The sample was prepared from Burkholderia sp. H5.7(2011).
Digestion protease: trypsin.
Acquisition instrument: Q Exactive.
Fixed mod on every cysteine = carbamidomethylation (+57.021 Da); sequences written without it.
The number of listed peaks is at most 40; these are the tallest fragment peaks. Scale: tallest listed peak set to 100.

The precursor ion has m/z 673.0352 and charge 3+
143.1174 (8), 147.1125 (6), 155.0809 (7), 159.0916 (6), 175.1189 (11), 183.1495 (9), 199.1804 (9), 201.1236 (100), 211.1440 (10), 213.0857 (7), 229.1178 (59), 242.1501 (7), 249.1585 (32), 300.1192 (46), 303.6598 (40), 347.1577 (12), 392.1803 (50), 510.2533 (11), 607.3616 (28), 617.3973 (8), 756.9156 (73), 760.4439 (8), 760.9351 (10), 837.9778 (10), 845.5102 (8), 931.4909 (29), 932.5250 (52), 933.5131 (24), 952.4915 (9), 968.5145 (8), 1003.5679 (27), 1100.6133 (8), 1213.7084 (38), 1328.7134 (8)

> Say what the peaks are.
- y1+, 147.1125
- int. LP-CO, 183.1495
- a2+, 201.1236
- int. LP, 211.1440
- int. DP, 213.0857
- b2+, 229.1178
- int. PSD, 300.1192
- b3+, 392.1803
- int. PSDPL, 510.2533
- y12++, 607.3616
- y6+, 617.3973
- y15++, 756.9156
- y8+, 845.5102
- y10+, 1003.5679
- y12+, 1213.7084

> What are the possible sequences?
DLYLPSDPLASLDATAKVK [0.99]

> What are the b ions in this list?
b2 and b3.

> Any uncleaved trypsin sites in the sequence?
The count is 1, after K17.